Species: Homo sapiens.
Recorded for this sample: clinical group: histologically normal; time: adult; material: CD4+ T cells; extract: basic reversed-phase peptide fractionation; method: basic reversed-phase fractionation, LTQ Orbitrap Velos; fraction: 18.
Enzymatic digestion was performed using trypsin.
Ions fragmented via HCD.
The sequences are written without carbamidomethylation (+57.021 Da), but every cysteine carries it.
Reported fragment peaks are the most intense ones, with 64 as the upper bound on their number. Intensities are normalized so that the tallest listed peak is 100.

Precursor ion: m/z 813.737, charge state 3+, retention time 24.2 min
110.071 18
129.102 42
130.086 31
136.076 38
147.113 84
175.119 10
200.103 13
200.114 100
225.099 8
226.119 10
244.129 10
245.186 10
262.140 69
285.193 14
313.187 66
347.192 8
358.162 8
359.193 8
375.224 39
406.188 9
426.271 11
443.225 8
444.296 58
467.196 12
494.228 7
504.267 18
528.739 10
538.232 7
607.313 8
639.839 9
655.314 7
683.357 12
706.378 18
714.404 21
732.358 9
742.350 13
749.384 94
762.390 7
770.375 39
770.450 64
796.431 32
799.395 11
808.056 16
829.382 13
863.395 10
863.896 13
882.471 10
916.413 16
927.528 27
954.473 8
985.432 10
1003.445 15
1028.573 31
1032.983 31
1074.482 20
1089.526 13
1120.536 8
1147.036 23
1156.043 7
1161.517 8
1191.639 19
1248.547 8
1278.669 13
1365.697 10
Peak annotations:
ion	m/z
y1	147.113
y2	262.140
y3	375.224
y4	504.267
y6	714.404
y8	927.528
y9	1028.573
y10	1191.639
y11	1278.669
y11^2	639.839
y12	1365.697
y12^2	683.357
y14^2	762.390
y22^2	1120.536
b1	200.114
b6	655.314
b7	742.350
b8	829.382
b9	916.413
b10	1003.445
b11	1074.482
b12	1161.517
b13	1248.547
b17^2	863.395
b20^2	1032.983
b21^2	1089.526
b22^2	1147.036
y1-H2O	129.102
y1-NH3	130.086
y2-H2O	244.129
b8-H2O^2	406.188
b10-H2O	985.432
b11-H2O^2	528.739
precursor-NH3^3	808.056
internal ELD	358.162
imm Y	136.076
b17^2 isotope	863.896
Leading candidate: [Carbamyl]-RPPSSSSSSSASSYTGRPIELDK, probability 99%
Mods: carbamylation on the N-terminus
Formula: C100H163N31O40
Monoisotopic mass: 2438.1674 Da
Bonds covered: 16 of 22
Organism: Homo sapiens
Neutral mass: 2438.189 Da